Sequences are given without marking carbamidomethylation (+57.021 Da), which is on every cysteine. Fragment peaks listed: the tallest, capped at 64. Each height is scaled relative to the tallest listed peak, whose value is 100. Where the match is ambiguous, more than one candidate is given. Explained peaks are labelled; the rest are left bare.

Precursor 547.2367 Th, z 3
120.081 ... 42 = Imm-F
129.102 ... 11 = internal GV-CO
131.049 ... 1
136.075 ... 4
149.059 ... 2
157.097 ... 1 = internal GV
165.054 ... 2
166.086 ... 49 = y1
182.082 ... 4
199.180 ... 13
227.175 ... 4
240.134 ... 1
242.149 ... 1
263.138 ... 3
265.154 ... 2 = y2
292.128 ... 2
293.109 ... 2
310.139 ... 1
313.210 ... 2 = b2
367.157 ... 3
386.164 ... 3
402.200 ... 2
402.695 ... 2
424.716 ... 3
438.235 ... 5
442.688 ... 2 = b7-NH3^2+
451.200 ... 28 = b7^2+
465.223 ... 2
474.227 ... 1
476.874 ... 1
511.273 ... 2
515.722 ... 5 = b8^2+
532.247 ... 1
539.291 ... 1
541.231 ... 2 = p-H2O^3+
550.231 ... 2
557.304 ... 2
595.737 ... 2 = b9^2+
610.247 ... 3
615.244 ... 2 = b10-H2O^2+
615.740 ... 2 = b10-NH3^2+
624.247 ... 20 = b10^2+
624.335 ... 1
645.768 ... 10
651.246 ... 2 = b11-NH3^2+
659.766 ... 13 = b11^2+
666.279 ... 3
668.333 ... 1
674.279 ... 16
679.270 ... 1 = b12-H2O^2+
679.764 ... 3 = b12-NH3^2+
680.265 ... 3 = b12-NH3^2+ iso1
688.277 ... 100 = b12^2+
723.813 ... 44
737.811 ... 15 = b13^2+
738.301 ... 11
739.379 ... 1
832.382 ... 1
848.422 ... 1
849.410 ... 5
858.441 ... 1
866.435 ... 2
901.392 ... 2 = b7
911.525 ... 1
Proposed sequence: RRECPSDECGAGVF - high
Modified residues: only the fixed ones | Elemental formula: C65H102N22O24S2 | Theoretical neutral mass: 1638.6879 Da | Mass error: +0.2 ppm | Protein's organism: Homo sapiens | Neutral mass: 1638.688 Da | Order not fixed by the main ion series: E3-D7
Likely interfering peptide: LLQNSVKQY, 2+, precursor 546.81. Ions: 182.08 is y1, 227.18 is b2, 310.14 is y2, 438.24 is y3, 624.34 is y5, 866.44 is y7, 911.53 is b8

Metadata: In terms of species, the sample is from Homo sapiens. Experimental condition: strain: HEK 293T; extract: chymotrypsin digest. The protease here was chymotrypsin. Fragmentation was carried out by HCD, with Q Exactive as the instrument.